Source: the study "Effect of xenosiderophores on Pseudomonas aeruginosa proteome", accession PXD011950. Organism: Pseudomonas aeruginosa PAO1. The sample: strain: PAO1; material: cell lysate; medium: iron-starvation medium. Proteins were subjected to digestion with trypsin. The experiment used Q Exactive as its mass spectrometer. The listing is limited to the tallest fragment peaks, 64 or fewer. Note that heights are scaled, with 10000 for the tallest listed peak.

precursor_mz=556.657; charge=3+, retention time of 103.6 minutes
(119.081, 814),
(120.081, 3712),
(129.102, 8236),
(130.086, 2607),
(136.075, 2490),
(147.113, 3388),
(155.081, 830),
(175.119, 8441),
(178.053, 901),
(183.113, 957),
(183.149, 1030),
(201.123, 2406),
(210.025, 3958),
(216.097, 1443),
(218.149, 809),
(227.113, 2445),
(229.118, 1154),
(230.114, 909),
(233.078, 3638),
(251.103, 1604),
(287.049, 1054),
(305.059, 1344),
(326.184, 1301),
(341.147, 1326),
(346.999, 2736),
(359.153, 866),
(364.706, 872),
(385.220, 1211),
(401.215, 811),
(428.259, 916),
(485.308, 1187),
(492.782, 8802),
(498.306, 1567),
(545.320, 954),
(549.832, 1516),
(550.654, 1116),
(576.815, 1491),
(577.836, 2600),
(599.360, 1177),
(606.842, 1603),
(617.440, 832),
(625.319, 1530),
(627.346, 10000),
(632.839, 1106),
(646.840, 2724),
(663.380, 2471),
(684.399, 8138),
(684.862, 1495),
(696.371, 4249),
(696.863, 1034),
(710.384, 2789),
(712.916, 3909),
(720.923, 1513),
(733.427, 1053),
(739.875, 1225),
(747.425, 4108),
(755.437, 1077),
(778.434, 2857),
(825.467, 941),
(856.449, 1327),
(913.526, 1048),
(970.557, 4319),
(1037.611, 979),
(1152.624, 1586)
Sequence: SRVLLDAAATRLPER
Estimated confidence: high, 99%
Modifications: none
Calculated mass: 1666.9479 Da
From protein: Pyochelin synthetase PchE (pchE, G3XCV2)
Location: 1161-1175
Protein's organism: Pseudomonas aeruginosa
Precursor neutral mass: 1666.949 Da
Fragment ions: y1 175.119, y3 401.215, y8 913.526, y9 2+ 492.782, y11 2+ 606.842, y12 2+ 663.380, y13 2+ 712.916, b6 684.399, b7 755.437, b11 2+ 577.836, b14 2+ 747.425, y7-NH3 825.467, b2-NH3 227.113, b3-NH3 326.184, prec-H2O 3+ 550.654